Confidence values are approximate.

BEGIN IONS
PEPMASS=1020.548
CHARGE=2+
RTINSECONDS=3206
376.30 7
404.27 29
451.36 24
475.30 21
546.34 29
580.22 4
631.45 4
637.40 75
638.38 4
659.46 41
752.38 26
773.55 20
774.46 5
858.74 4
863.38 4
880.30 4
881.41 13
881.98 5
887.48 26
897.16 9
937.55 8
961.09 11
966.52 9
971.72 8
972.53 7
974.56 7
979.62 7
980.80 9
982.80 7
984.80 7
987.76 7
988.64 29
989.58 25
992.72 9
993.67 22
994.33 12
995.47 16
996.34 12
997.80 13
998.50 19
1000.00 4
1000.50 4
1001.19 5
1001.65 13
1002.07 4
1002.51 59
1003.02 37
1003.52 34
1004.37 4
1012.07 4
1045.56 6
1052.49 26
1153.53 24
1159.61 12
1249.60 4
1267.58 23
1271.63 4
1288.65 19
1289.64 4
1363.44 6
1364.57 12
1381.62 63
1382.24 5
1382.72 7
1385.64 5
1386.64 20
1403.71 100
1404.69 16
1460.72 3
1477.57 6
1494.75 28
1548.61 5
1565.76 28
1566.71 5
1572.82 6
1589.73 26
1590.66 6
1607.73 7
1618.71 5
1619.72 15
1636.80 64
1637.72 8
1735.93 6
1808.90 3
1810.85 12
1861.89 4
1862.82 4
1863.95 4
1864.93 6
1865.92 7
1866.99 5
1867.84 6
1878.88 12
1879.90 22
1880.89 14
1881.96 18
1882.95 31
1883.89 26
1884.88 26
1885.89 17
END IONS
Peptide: [TMTpro]-VAAINNTGNEDGEK[TMTpro], 99%
PTMs: a TMTpro tag on the N-terminus and a TMTpro tag on K14
Chemical formula: C73[13C]14H144N20[15N]4O31
Calculated mass: 2039.0780 Da
Matched intensity: 59%
Organism: Streptomyces formicae
Neutral mass: 2039.081 Da
Order not fixed by the main ion series: none
Fragment assignments:
* 376.30 = a_1
* 404.27 = b_1
* 451.36 = y_1
* 475.30 = b_2
* 546.34 = b_3
* 580.22 = y_2
* 631.45 = a_4
* 637.40 = y_3
* 638.38 = y_3 isotope
* 659.46 = b_4
* 752.38 = y_4
* 773.55 = b_5
* 774.46 = b_5 isotope
* 863.38 = y_5-H2O
* 881.41 = y_5
* 887.48 = b_6
* 988.64 = b_7
* 995.47 = y_6
* 996.34 = y_6 isotope
* 1045.56 = b_8
* 1052.49 = y_7
* 1153.53 = y_8
* 1159.61 = b_9
* 1249.60 = y_9-H2O
* 1267.58 = y_9
* 1271.63 = b_10-NH3
* 1288.65 = b_10
* 1289.64 = b_10 isotope
* 1364.57 = y_10-NH3
* 1381.62 = y_10
* 1385.64 = b_11-H2O
* 1386.64 = b_11-NH3
* 1403.71 = b_11
* 1404.69 = b_11 isotope
* 1460.72 = b_12
* 1494.75 = y_11
* 1565.76 = y_12
* 1566.71 = y_12 isotope
* 1572.82 = b_13-NH3
* 1589.73 = b_13
* 1590.66 = b_13 isotope
* 1618.71 = y_13-H2O
* 1619.72 = y_13-NH3
* 1636.80 = y_13
* 1637.72 = y_13 isotope

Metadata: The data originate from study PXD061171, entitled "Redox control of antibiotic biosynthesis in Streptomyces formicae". Sample from Streptomyces formicae. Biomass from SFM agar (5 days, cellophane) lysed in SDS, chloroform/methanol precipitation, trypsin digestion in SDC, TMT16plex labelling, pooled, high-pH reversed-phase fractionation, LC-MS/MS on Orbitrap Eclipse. Cleaved with trypsin. MS instrument: Orbitrap Eclipse | fragmentation: CID. Fragment masses are of low resolution, good to about 0.5 m/z.